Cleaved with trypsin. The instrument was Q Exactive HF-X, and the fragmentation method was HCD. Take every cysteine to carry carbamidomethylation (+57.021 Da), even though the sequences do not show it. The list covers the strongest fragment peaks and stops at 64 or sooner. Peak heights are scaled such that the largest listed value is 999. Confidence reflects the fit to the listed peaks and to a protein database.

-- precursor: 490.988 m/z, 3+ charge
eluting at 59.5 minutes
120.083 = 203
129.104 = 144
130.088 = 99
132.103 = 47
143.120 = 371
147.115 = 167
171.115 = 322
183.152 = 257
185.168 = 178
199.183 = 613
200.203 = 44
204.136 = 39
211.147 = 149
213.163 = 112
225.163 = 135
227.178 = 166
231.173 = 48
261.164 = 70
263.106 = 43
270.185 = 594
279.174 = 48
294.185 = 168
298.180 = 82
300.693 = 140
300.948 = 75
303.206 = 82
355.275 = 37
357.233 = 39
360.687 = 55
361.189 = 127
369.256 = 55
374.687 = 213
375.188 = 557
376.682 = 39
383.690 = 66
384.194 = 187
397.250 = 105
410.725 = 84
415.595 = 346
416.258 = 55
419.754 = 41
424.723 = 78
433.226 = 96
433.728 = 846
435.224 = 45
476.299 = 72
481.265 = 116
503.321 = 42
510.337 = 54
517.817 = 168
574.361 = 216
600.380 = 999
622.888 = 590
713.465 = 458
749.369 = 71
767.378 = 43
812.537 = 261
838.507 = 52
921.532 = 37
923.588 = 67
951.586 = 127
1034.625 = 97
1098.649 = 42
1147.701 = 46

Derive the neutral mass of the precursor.
1469.942 Da, from (m/z − 1.00728) × 3.

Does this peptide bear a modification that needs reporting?
No modifications to list.

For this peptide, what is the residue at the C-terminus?
Lysine, written K.

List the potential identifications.
LLPLLNRPFIFK (0.99)

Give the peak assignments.
| m/z | ion |
|---|---|
| 147.12 | y1 |
| 294.19 | y2 |
| 204.14 | y3²⁺ |
| 1034.63 | y8 |
| 517.82 | y8²⁺ |
| 574.36 | y9²⁺ |
| 622.89 | y10²⁺ |
| 415.60 | y10³⁺ |
| 227.18 | b2 |
| 129.10 | y1-H2O |
| 130.09 | y1-NH3 |
| 199.18 | a2 |
| 120.08 | imm. F |